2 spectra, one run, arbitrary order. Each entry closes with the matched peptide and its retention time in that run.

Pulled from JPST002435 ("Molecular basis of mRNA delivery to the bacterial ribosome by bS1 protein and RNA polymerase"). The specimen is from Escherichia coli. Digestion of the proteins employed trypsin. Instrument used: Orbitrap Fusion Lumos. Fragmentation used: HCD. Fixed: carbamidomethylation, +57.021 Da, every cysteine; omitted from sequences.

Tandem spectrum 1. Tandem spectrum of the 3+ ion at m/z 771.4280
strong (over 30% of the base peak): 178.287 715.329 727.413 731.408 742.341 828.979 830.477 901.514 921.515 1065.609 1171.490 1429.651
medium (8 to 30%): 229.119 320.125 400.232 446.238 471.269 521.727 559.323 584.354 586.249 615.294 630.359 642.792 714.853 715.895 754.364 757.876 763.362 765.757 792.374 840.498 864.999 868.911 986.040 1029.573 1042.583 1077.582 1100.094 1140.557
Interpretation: LDLENAILIHDPQLE(me)LAPQR - 90%
Annotation: b2+ at 229.119 | y3+ at 400.232 | y4+ at 471.269 | y5+ at 584.354 | y12++ at 715.895 | y6+ at 727.413 | precursor-NH3+++ at 765.757 | y14++ at 828.979 | y7+ at 840.498 | b16++ at 921.515 | y17++ at 986.040 | y18++ at 1042.583 | y9+ at 1065.609 | y19++ at 1100.094
Retention time: 78.7 min

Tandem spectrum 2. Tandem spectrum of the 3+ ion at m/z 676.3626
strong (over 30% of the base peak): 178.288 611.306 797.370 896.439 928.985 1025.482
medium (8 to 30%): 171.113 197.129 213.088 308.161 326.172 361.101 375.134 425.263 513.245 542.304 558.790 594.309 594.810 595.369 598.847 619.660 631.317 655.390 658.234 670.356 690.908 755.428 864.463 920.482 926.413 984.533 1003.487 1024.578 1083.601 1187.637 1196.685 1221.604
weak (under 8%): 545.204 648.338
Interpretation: GIEW(diox)EALLVEM(ox)LGLLHR - 90%
Annotation: b2+ at 171.113 | y3+ at 425.263 | y9++ at 542.304 | y5+ at 595.369 | y10++ at 598.847 | y15+++ at 619.660 | y11++ at 655.390 | precursor-H2O+++ at 670.356 | y12++ at 690.908 | y13++ at 755.428 | y14++ at 864.463 | y15++ at 928.985 | y8+ at 984.533 | y9+ at 1083.601 | y10+ at 1196.685
Retention time: 89.1 min